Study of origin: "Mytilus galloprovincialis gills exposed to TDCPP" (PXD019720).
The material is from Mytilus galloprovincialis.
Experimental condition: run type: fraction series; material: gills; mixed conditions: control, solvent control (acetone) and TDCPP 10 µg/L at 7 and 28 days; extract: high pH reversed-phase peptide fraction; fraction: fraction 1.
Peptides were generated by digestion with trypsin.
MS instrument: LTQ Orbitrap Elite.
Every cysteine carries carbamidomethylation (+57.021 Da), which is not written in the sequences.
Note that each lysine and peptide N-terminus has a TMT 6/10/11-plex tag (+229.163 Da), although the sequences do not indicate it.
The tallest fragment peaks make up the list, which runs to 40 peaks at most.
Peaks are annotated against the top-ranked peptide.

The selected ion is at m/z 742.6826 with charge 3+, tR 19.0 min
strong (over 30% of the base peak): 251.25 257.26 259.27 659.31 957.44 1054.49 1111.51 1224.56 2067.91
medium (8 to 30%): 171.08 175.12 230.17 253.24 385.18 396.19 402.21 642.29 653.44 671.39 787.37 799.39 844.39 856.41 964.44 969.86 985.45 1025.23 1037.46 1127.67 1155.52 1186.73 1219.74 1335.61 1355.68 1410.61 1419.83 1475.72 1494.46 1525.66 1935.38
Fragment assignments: y1+ +R (175.12), y4+ +P(ox)GG (402.21), y7+ +P(ox)GS (659.31), y8+ +Q (787.37), y9+ +G (844.39), y10+ +P(ox) (957.44), y11+ +P (1054.49), y12+ +G (1111.51), y13+ +P(ox) (1224.56), y15+ +GE (1410.61), y16+ +D (1525.66), y4-NH3+ (385.18), y7-NH3+ (642.29), y11-NH3+ (1037.46), y14-H2O+ (1335.61), b6-NH3+ (799.39), b7-NH3+ (856.41), b8-NH3+ (985.45), b10-NH3+ (1155.52), P(ox)G internal (171.08), PP(ox)GQ internal (396.19), tag ion (230.17)
Best candidate: GNSGRDGEP(ox)GPP(ox)GQP(ox)GSP(ox)GGR
Probability correct: 75%
Precursor neutral mass: 2225.026 Da